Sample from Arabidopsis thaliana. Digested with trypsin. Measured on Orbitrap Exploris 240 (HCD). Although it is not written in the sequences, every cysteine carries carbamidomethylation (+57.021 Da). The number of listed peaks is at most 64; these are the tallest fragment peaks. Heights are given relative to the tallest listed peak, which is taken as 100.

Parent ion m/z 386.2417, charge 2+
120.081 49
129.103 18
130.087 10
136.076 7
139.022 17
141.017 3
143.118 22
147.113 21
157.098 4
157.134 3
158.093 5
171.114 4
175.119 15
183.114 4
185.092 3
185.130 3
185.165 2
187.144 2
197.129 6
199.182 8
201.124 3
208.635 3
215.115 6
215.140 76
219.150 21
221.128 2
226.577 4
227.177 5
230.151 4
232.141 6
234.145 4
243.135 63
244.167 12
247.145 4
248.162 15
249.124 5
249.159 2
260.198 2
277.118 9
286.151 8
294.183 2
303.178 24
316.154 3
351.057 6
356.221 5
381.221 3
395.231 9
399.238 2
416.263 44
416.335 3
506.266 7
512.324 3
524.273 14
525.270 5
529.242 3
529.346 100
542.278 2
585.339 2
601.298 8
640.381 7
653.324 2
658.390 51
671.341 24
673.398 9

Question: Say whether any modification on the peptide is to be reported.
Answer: Nope.

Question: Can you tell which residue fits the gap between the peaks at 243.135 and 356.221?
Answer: For a gap of 113.086, the match is leucine or isoleucine (L/I), with residue mass 113.084.

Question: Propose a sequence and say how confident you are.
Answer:
1) IEILAGR: probable, 95%
2) LELIAGR: outside chance, 5%
Mass alone cannot separate the I and L versions.

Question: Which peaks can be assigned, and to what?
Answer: 175.119 y1, 232.141 y2, 303.178 y3, 416.263 y4, 208.635 y4^2, 529.346 y5, 658.390 y6, 243.135 b2, 356.221 b3, 158.093 y1-NH3, 215.115 y2-NH3, 286.151 y3-NH3, 399.238 y4-NH3, 512.324 y5-NH3, 640.381 y6-H2O, 215.140 a2, 157.134 int. LA-CO, 185.130 int. LA, 199.182 int. IL-CO, 227.177 int. IL

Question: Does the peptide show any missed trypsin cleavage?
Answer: Missed cleavages: none.

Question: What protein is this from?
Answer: Rubisco accumulation factor 1.2, chloroplastic (RAF1.2, Q9SR19), residues 88 to 94; it is shared, with other genes numbering 5.

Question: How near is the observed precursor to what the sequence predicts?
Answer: Error +4.9 ppm vs. calculated m/z 386.2398.

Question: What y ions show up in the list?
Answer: y1, y2, y3, y4, y5 and y6.